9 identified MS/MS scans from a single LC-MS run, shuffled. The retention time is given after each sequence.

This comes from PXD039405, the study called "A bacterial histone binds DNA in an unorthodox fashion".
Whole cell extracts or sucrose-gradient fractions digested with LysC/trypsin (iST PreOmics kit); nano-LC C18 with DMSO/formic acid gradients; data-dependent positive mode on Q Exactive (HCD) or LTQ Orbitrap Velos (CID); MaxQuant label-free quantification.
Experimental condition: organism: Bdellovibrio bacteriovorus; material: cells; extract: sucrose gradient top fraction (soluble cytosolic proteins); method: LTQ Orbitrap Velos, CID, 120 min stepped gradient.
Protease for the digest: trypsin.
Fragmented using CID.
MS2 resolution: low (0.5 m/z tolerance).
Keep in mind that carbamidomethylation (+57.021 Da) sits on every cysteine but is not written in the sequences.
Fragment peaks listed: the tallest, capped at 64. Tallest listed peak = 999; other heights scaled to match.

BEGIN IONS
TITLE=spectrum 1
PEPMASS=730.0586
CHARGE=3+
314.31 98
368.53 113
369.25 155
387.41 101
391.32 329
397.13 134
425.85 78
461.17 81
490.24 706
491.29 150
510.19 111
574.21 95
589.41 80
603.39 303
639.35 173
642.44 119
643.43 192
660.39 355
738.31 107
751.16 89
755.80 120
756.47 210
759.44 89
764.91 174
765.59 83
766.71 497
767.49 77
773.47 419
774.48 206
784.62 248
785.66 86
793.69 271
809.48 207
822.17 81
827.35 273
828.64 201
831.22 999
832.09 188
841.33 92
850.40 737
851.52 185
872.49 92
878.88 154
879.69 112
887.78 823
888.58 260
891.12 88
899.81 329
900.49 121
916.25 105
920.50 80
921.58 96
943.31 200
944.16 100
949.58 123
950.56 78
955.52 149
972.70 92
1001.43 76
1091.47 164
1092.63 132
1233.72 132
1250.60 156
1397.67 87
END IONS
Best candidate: EGDILEVAKPTDFLGIVSER
Probability correct: 99%
Annotated peaks: y7++ = 387.41 | y3 = 391.32 | b4-H2O = 397.13 | y4 = 490.24 | y4 isotope = 491.29 | b5-H2O = 510.19 | y5 = 603.39 | b6-H2O = 639.35 | y6 = 660.39 | b7-H2O = 738.31 | b14++ = 764.91 | y14++ = 766.71 | y7 = 773.47 | y7 isotope = 774.48 | b15-H2O++ = 784.62 | b15++ = 793.69 | b8-H2O = 809.48 | b8 = 827.35 | y15++ = 831.22 | b16++ = 850.40 | y16++ = 887.78 | b17++ = 899.81 | y8 = 920.50 | b18++ = 943.31 | b9 = 955.52 | y18++ = 1001.43 | y11 = 1233.72 | b12-H2O = 1250.60 | b13-H2O = 1397.67
Retention time: 127.4 min

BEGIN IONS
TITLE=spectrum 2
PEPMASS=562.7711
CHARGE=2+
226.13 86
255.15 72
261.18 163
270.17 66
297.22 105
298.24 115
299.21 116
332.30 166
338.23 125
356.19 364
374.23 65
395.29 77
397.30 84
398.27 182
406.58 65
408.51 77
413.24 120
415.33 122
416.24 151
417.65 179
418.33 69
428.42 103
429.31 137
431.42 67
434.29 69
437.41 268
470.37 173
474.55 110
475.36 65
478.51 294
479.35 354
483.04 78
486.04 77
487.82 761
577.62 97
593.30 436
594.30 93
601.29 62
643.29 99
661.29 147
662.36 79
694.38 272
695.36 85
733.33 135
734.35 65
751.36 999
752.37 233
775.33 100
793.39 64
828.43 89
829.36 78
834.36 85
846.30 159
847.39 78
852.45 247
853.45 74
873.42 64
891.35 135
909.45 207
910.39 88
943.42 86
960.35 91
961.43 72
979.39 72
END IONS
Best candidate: GGTGTGTFNANK
Probability correct: 99%
Annotated peaks: b4-H2O = 255.15 | y2 = 261.18 | y3 = 332.30 | b5-H2O = 356.19 | b5 = 374.23 | b6-H2O = 413.24 | y5 = 593.30 | y5 isotope = 594.30 | b8-H2O = 661.29 | b8-H2O isotope = 662.36 | y6 = 694.38 | y6 isotope = 695.36 | y7 = 751.36 | y7 isotope = 752.37 | b9-H2O = 775.33 | b9 = 793.39 | b10-H2O = 846.30 | y8 = 852.45 | y8 isotope = 853.45 | y9 = 909.45 | y9 isotope = 910.39 | b11-H2O = 960.35
Retention time: 33.6 min

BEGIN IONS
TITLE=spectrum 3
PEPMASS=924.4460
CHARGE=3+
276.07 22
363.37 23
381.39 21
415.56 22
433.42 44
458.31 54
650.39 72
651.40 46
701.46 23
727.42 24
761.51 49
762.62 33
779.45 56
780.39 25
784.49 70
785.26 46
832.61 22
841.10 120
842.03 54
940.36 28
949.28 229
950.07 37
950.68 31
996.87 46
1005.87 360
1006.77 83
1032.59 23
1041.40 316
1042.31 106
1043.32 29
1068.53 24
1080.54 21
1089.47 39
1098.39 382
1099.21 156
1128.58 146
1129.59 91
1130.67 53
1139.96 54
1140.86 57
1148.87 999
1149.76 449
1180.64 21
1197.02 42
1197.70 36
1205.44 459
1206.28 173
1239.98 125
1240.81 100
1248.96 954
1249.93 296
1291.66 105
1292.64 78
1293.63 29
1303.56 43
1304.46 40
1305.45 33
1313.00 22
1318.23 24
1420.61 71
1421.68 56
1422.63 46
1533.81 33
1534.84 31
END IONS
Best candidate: M(+15.99)QSITNALTDLGYLTQEDRGDGTQK
Probability correct: 99%
Annotated peaks: b2 = 276.07 | y7++ = 381.39 | y4 = 433.42 | y7 = 761.51 | y14++ = 784.49 | y15++ = 841.10 | y17++ = 949.28 | y18++ or b18++ = 1005.87 | y19++ = 1041.40 | y20++ = 1098.39 | y21++ = 1148.87 | y22++ = 1205.44 | y23++ or b23++ = 1248.96
Retention time: 121.0 min

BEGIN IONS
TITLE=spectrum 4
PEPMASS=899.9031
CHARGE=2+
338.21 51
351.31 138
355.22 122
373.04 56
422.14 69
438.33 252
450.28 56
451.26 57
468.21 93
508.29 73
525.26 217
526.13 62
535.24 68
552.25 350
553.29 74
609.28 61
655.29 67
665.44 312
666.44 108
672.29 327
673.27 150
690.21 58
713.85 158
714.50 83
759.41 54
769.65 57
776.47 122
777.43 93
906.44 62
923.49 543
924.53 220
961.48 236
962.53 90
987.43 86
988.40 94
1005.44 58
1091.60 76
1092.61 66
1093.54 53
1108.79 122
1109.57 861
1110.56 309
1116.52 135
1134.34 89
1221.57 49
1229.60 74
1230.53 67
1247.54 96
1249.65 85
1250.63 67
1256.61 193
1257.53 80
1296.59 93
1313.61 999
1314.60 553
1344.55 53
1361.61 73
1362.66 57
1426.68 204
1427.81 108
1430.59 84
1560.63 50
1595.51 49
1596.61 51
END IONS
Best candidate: ENELGM(+15.99)WEELNSFGK
Probability correct: 99%
Annotated peaks: y3 = 351.31 | b3-H2O = 355.22 | b3 = 373.04 | y4 = 438.33 | b4-H2O = 468.21 | b5-H2O = 525.26 | y5-NH3 = 535.24 | y5 = 552.25 | y5 isotope = 553.29 | y6 = 665.44 | y6 isotope = 666.44 | b6-H2O = 672.29 | b6 = 690.21 | y12++ = 713.85 | y7-H2O = 776.47 | y8-NH3 = 906.44 | y8 = 923.49 | y8 isotope = 924.53 | b8-H2O = 987.43 | b8-NH3 = 988.40 | b8 = 1005.44 | y9-H2O = 1091.60 | y9 = 1109.57 | y9 isotope = 1110.56 | b9-H2O = 1116.52 | b9 = 1134.34 | b10-H2O = 1229.60 | b10 = 1247.54 | y10 = 1256.61 | y10 isotope = 1257.53 | y11-NH3 = 1296.59 | y11 = 1313.61 | y11 isotope = 1314.60 | b11-NH3 = 1344.55 | b11 = 1361.61 | b11 isotope = 1362.66 | y12 = 1426.68 | y12 isotope = 1427.81 | b12-H2O = 1430.59
Retention time: 120.9 min

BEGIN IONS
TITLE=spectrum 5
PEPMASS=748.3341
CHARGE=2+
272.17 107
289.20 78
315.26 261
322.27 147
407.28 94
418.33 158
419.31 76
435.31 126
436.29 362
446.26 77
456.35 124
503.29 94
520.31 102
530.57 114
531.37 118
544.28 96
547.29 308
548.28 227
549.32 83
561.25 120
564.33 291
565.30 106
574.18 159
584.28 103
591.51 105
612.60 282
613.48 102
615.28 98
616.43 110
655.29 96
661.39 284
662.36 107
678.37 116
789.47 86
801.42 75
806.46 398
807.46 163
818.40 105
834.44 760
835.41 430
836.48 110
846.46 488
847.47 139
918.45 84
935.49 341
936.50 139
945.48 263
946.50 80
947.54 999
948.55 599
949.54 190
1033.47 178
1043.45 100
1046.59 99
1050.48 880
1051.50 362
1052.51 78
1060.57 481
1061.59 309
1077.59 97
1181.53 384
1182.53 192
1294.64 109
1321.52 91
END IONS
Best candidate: SNLMDEQNQNFR
Probability correct: 99%
Annotated peaks: b3 = 315.26 | y2 = 322.27 | a4 or y3-H2O = 418.33 | y3 = 436.29 | b4 = 446.26 | b5-NH3 = 544.28 | y4-NH3 = 547.29 | b5 = 561.25 | y4 = 564.33 | y4 isotope = 565.30 | y9++ = 591.51 | y5-NH3 = 661.39 | y5-NH3 isotope = 662.36 | y5 = 678.37 | b7-NH3 = 801.42 | y6 = 806.46 | y6 isotope = 807.46 | b7 = 818.40 | y7-NH3 = 918.45 | y7 = 935.49 | y7 isotope = 936.50 | y8-NH3 = 1033.47 | b9-NH3 = 1043.45 | y8 = 1050.48 | y8 isotope = 1051.50 | b9 = 1060.57 | b9 isotope = 1061.59 | y9 = 1181.53 | y9 isotope = 1182.53 | y10 = 1294.64 | b11 = 1321.52
Retention time: 72.4 min

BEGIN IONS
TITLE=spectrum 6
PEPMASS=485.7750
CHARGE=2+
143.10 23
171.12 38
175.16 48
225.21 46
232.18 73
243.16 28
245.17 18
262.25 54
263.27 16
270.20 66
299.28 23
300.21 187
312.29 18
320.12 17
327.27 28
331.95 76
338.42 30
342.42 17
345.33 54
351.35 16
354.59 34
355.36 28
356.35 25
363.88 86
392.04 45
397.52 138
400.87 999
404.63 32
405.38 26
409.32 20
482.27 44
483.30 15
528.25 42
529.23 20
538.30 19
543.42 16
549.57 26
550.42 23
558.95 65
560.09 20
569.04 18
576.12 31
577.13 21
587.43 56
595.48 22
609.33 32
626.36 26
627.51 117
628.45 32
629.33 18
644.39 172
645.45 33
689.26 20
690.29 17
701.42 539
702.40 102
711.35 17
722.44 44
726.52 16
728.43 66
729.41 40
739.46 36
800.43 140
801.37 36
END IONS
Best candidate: GIVGGNQIGR
Probability correct: 99%
Annotated peaks: a2 = 143.10 | b2 = 171.12 | y1 = 175.16 | y2 = 232.18 | b3 = 270.20 | a4 = 299.28 | y3 = 345.33 | y8++ = 400.87 | y5 = 587.43 | b7-NH3 = 609.33 | b7 = 626.36 | y6 = 644.39 | y6 isotope = 645.45 | y7 = 701.42 | y7 isotope = 702.40 | b8-NH3 = 722.44 | b8 = 739.46 | y8 = 800.43 | y8 isotope = 801.37
Retention time: 50.7 min

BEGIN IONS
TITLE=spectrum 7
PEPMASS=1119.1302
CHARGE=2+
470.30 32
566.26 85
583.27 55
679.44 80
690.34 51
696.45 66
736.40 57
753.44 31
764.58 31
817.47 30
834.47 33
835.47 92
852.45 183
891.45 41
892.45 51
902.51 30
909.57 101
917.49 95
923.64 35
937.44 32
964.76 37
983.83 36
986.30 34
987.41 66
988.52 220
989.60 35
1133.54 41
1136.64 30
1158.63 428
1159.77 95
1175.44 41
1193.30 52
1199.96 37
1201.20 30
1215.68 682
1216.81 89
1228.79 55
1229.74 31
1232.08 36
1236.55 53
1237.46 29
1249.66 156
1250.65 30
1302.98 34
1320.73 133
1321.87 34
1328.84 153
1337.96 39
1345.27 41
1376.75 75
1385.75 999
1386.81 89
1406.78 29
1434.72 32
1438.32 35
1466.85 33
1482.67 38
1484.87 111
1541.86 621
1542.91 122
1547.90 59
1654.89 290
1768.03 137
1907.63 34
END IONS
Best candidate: NQAGVIIGVGIGGLANIEETAIK
Probability correct: 99%
Annotated peaks: b5 = 470.30 | b6-NH3 = 566.26 | b6 = 583.27 | b7-NH3 = 679.44 | y6 = 690.34 | b7 = 696.45 | b8-NH3 = 736.40 | b8 = 753.44 | b9-H2O = 834.47 | b9-NH3 = 835.47 | b9 = 852.45 | b10-H2O = 891.45 | b10-NH3 = 892.45 | b10 = 909.57 | y8 = 917.49 | y9 = 988.52 | y9 isotope = 989.60 | b13 = 1136.64 | y11 = 1158.63 | y11 isotope = 1159.77 | y12 = 1215.68 | y12 isotope = 1216.81 | b14 = 1249.66 | b14 isotope = 1250.65 | b15 = 1320.73 | b15 isotope = 1321.87 | y13 = 1328.84 | y14 = 1385.75 | y14 isotope = 1386.81 | a16 = 1406.78 | b16 = 1434.72 | y15-H2O = 1466.85 | y15 = 1484.87 | y16 = 1541.86 | y16 isotope = 1542.91 | b17 = 1547.90 | y17 = 1654.89 | y18 = 1768.03
Retention time: 130.5 min

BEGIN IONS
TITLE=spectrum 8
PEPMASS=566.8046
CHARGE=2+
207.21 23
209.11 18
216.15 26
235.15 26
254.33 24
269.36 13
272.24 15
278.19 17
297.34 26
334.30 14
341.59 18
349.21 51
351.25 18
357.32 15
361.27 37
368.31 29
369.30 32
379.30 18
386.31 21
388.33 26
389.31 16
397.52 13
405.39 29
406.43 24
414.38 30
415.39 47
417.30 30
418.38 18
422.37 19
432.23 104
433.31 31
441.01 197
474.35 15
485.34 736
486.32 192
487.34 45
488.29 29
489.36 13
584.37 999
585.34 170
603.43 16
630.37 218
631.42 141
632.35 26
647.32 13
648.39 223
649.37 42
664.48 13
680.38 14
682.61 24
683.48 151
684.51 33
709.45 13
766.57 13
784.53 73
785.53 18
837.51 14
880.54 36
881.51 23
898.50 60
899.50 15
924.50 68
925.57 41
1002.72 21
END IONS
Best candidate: AYNTVVPPSGK
Probability correct: 99%
Annotated peaks: a2 = 207.21 | b2 = 235.15 | b3 = 349.21 | y4 = 388.33 | b4-H2O = 432.23 | y9-H2O++ = 441.01 | y5 = 485.34 | y5 isotope = 486.32 | y6 = 584.37 | y6 isotope = 585.34 | b6-H2O = 630.37 | b6 = 648.39 | b6 isotope = 649.37 | y7 = 683.48 | y7 isotope = 684.51 | y8 = 784.53 | y8 isotope = 785.53 | y9-H2O = 880.54 | y9 = 898.50 | y9 isotope = 899.50
Retention time: 53.8 min

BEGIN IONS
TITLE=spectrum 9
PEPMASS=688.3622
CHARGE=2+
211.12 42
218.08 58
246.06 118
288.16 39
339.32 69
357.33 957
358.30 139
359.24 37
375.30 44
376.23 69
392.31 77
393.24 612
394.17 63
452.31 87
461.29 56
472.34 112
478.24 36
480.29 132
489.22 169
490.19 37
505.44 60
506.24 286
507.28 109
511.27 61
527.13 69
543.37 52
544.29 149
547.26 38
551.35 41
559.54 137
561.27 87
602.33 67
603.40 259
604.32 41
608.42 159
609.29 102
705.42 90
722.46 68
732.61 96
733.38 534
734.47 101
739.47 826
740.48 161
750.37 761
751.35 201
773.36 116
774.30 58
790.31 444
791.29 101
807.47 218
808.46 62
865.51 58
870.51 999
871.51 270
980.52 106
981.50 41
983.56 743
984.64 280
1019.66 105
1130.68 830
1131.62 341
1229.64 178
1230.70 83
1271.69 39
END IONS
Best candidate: NMFLMLGPDPLK
Probability correct: 99%
Annotated peaks: a2 = 218.08 | b2 = 246.06 | y3-H2O = 339.32 | y3 = 357.33 | y3 isotope = 358.30 | b3-H2O = 375.30 | b3-NH3 = 376.23 | b3 = 393.24 | b3 isotope = 394.17 | y4 = 472.34 | a4 = 478.24 | b4-NH3 = 489.22 | b4-NH3 isotope = 490.19 | b4 = 506.24 | b4 isotope = 507.28 | y5-H2O = 551.35 | y6-H2O = 608.42 | b6-NH3 = 733.38 | b6-NH3 isotope = 734.47 | y7 = 739.47 | y7 isotope = 740.48 | b6 = 750.37 | b6 isotope = 751.35 | b7 = 807.47 | b7 isotope = 808.46 | y8 = 870.51 | y8 isotope = 871.51 | y9 = 983.56 | y9 isotope = 984.64 | y10 = 1130.68 | y10 isotope = 1131.62 | b11 = 1229.64 | b11 isotope = 1230.70
Retention time: 127.1 min